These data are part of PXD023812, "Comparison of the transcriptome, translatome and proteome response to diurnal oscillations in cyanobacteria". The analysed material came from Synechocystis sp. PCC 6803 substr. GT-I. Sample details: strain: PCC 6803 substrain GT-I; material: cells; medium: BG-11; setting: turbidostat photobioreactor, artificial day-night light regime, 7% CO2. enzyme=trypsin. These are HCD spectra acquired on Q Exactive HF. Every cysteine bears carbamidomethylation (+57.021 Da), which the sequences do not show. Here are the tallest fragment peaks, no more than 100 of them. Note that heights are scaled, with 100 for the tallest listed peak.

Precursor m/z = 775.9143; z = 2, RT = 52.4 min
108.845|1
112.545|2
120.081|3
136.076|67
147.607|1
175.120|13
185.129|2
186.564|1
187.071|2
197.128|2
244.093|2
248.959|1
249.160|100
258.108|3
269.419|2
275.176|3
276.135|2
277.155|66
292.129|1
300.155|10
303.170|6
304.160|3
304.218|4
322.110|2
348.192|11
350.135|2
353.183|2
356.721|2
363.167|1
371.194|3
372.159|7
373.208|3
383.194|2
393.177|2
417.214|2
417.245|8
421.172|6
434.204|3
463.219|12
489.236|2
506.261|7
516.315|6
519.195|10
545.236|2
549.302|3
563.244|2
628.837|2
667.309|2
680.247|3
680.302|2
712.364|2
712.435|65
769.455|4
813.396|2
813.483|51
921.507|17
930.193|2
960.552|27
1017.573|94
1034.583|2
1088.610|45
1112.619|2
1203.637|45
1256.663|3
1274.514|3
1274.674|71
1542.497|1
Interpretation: YLADAGFTPVVLER [0.99]
Modified residues: none; Chemical formula: C72H111N17O21; Calculated mass: 1549.8140 Da; Error: +0.0 ppm; Share of listed intensity explained: 85%; Backbone bonds with an ion: 11 of 13; From protein: Phytoene dehydrogenase (pds, P29273); Position in protein: 18-31; Residues the ladder does not order: Y1-L2, P9-V10
Peak labels: F immonium 120.081 | Y immonium 136.076 | y1 175.120 | int. LA 185.129 | int. AD 187.071 | int. PV 197.128 | int. DAG 244.093 | a2 249.160 | int. ADA 258.108 | int. AGF 276.135 | b2 277.155 | int. LAD 300.155 | y2 304.160 | b3 348.192 | int. LADA 371.194 | y3 417.245 | b4 463.219 | y4 516.315 | y12-18^2 628.837 | y6 712.435 | y7 813.483 | y8 960.552 | y9 1017.573 | y10 1088.610 | y11 1203.637 | y12-18 1256.663 | y12 1274.674